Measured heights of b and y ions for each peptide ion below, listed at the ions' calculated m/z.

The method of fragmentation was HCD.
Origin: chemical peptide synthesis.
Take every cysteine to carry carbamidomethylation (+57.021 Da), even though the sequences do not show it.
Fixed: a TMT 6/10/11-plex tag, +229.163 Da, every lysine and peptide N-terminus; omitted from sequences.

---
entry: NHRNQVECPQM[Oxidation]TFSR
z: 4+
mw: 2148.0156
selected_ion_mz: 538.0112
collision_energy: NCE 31
mz_array: [175.119,262.151,293.830,326.853,329.155,369.867,376.212,409.219,423.210,440.241,441.711,455.561,481.272,489.775,498.247,510.267,547.259,554.296,634.312,657.302,682.838,746.867,785.361,820.385,882.414,1107.586]
intensity_array: [5.0,7.0,2.0,3.0,1.0,11.0,1.0,17.0,18.0,8.0,12.0,1.0,2.0,13.0,2.0,39.0,4.0,72.0,100.0,32.0,3.0,22.0,4.0,2.0,4.0,1.0]
ann: ["y1","y2","b5^3","b6^3","y5^2","b7^3","b4^2","y3","b8^3","b5^2","y7^2","b9^3","b2","b6^2","b10^3","y4","b11^3","b7^2","b8^2","y5","b9^2","b10^2","y6","b11^2","y7","b7"]

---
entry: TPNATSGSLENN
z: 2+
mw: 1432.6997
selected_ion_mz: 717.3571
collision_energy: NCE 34
mz_array: [133.061,247.104,331.218,376.146,489.230,542.314,613.351,633.284,714.398,801.430,858.452,945.484,1058.568,1187.611,1301.653]
intensity_array: [37.0,68.0,46.0,11.0,3.0,21.0,56.0,1.0,73.0,35.0,35.0,100.0,43.0,63.0,3.0]
ann: ["y1","y2","b1","y3","y4","b3","b4","y6","b5","b6","b7","b8","b9","b10","b11"]

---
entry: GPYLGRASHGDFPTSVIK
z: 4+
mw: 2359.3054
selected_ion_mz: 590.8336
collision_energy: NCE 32
mz_array: [245.184,376.276,437.284,447.568,489.360,496.591,516.295,528.942,547.308,562.625,584.825,588.428,613.336,660.392,665.372,670.849,675.460,744.383,776.508,843.433,886.950,936.484]
intensity_array: [5.8,67.3,13.5,46.1,100.0,30.8,3.8,21.2,3.8,9.6,7.7,23.1,3.8,1.9,1.9,100.0,38.5,96.1,21.2,7.7,11.5,5.8]
ann: ["y2^2","y1","y6^2","b11^3","y2","b12^3","b8^2","b13^3","b3","b14^3","b9^2","y3","b10^2","b4","y10^2","b11^2","y4","b12^2","y5","b14^2","b15^2","b16^2"]

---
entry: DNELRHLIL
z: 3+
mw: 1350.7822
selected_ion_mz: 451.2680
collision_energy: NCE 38
mz_array: [132.102,245.186,345.197,429.238,459.240,497.767,554.309,588.283,610.851,651.430,701.367,857.468,994.527]
intensity_array: [9.0,5.0,9.0,100.0,6.0,94.0,34.0,20.0,2.0,1.0,8.0,12.0,2.0]
ann: ["y1","y2","b1","b5^2","b2","b6^2","b7^2","b3","b8^2","y5","b4","b5","b6"]

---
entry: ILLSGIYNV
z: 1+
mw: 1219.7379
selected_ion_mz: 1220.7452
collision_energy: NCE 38
mz_array: [232.129,343.254,456.338,569.422,656.454,713.476,826.560,989.623,1103.666]
intensity_array: [2.0,93.0,100.0,47.0,32.0,54.0,17.0,5.0,2.0]
ann: ["y2","b1","b2","b3","b4","b5","b6","b7","b8"]

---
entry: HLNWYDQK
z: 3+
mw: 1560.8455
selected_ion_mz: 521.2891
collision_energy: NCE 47
mz_array: [184.118,240.660,297.682,367.229,376.276,390.721,480.313,504.334,594.356,619.361,780.435,782.425]
intensity_array: [11.0,4.0,33.0,100.0,35.0,1.0,28.0,26.0,35.0,17.0,2.0,5.0]
ann: ["b1^2","b2^2","b3^2","b1","y1","b4^2","b2","y2","b3","y3","b4","y4"]

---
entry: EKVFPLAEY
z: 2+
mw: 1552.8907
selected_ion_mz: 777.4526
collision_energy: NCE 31
mz_array: [182.081,311.124,359.213,382.161,481.807,530.334,586.876,592.298,622.394,686.916,716.471,739.366,815.539,962.608,1059.660,1172.744,1195.692,1243.781,1372.824]
intensity_array: [6.0,2.0,4.0,3.0,85.0,26.0,100.0,15.0,84.0,93.0,13.0,4.0,24.0,46.0,2.0,10.0,3.0,8.0,3.0]
ann: ["y1","y2","b1","y3","b4^2","b5^2","b6^2","y5","b7^2","b8^2","b2","y6","b3","b4","b5","b6","y8","b7","b8"]

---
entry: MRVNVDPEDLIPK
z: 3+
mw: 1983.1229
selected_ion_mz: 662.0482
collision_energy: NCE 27
mz_array: [237.168,472.763,473.328,643.324,699.497,699.866,756.408,1040.619]
intensity_array: [9.1,100.0,54.5,22.7,4.5,13.6,13.6,9.1]
ann: ["y2^2","b6^2","y2","b9^2","y4","b10^2","b11^2","y7"]

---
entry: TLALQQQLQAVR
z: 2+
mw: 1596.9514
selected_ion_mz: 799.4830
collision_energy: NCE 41
mz_array: [175.119,274.187,331.218,345.224,444.302,473.283,515.339,586.367,628.423,714.426,756.482,842.484,884.540,970.543,1012.599,1083.627,1125.683,1154.664,1253.741,1267.748,1324.779]
intensity_array: [63.0,8.0,69.0,10.0,55.0,10.0,100.0,12.0,66.0,9.0,47.0,13.0,25.0,18.0,20.0,23.0,4.0,26.0,3.0,21.0,3.0]
ann: ["y1","y2","b1","y3","b2","y4","b3","y5","b4","y6","b5","y7","b6","y8","b7","y9","b8","y10","b9","y11","b10"]

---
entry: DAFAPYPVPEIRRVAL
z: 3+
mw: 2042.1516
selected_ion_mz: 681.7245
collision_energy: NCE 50
mz_array: [132.102,203.139,307.708,345.197,364.250,416.234,458.309,477.298,563.303,614.410,634.340,727.494,731.393,894.456,953.589,1149.710]
intensity_array: [2.0,1.0,6.0,41.0,3.0,68.0,6.0,1.0,100.0,2.0,89.0,2.0,5.0,4.0,2.0,1.0]
ann: ["y1","y2","y5^2","b1","y6^2","b2","y4","y8^2","b3","y5","b4","y6","b5","b6","y8","y10"]

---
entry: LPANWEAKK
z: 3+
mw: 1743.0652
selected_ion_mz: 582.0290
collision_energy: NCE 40
mz_array: [343.254,367.270,376.276,402.789,440.307,467.310,511.344,560.350,617.371,625.387,652.890,684.906,701.416,733.534,804.571,811.466,933.613,940.509,1011.546,1119.693,1233.736]
intensity_array: [100.0,3.0,31.0,23.0,4.0,10.0,8.0,13.0,15.0,15.0,13.0,3.0,92.0,5.0,11.0,3.0,7.0,4.0,2.0,3.0,1.0]
ann: ["b1","y2^2","y1","y3^2","b2","y4^2","b3","y5^2","y6^2","b4","y7^2","b8^2","y8^2","y2","y3","b5","y4","b6","b7","y5","y6"]

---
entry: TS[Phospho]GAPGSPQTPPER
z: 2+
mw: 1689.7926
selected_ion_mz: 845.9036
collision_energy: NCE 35
mz_array: [175.119,331.218,401.214,498.267,533.270,599.315,626.275,824.426,1065.532,1092.492,1136.569,1193.591]
intensity_array: [78.0,36.0,14.0,87.0,6.0,13.0,48.0,46.0,100.0,8.0,9.0,49.0]
ann: ["y1","b1","y3","y4","y10^2","y5","b4","y7","y10","b9","y11","y12"]